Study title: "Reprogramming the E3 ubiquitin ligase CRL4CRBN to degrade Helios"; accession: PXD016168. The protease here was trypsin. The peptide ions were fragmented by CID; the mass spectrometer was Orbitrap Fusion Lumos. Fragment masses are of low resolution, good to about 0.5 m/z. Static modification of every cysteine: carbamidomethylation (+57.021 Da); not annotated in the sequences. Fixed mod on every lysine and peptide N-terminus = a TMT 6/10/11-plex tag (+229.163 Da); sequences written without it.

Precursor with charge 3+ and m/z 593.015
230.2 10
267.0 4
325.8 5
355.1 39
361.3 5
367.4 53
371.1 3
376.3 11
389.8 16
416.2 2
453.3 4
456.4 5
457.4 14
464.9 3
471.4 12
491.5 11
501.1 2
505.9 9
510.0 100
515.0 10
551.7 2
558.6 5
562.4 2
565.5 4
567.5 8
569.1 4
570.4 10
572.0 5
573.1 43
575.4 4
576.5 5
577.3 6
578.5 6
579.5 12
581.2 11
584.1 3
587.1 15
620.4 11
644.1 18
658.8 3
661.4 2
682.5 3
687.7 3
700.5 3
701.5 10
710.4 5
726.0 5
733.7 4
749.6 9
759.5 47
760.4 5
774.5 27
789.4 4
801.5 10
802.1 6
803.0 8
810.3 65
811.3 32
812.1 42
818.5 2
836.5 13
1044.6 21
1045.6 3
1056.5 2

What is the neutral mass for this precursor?
The neutral mass is 1776.023 Da, from (m/z − 1.00728) × 3.

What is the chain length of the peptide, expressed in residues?
Number of residues: 10.

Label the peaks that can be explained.
376.3: y1 +K
733.7: y2 +K
367.4: y2(2+)
453.3: y4(2+) +GD
510.0: y5(2+) +L
567.5: y6(2+) +D
682.5: y8(2+) +TE
726.0: y9(2+) +S
644.1: b4
759.5: b5 +D
1044.6: b8 +LGD
701.5: b9(2+) +K
587.1: parent-H2O(3+)
760.4: b5+i
1045.6: b8+i

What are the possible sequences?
{"PSTEDLGDKK": "firm, 99%"}

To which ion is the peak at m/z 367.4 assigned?
Identity of m/z 367.4: y2(2+) - the last 2 residues (KK), charge 2+.

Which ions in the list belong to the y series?
y1, y2, y4, y5, y6, y8 and y9.